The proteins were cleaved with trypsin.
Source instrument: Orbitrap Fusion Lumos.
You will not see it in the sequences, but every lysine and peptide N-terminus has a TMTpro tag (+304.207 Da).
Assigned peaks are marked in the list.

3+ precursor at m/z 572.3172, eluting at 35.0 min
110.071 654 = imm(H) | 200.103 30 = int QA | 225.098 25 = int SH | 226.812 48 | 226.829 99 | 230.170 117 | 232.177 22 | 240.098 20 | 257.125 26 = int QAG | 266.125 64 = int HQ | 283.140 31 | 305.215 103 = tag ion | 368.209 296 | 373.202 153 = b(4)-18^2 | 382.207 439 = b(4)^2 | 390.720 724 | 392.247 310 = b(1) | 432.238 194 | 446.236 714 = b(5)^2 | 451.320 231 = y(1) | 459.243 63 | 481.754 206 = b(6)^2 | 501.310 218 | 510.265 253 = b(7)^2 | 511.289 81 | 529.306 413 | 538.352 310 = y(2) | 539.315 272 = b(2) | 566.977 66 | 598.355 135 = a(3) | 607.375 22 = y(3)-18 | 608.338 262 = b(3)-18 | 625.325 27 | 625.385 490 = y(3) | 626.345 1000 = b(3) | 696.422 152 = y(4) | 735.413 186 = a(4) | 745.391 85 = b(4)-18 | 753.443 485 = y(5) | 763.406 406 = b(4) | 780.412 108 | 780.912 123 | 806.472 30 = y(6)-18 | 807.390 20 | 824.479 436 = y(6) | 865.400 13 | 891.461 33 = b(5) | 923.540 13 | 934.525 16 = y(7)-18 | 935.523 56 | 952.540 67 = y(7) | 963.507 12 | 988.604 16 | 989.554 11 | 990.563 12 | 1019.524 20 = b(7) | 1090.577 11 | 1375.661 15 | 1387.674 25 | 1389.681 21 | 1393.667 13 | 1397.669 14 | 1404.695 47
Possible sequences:
1. SFSHQAGASSK [firm]
Modified residues: only the fixed ones; Chemical formula: C62[13C]14H121N17[15N]4O23; Calculated monoisotopic mass: 1713.9295 Da; Error: +0.1 ppm; Explained intensity: 72%; Cleavages seen: 10 of 10; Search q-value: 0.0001; Neutral mass: 1713.930 Da; Order taken from the database: none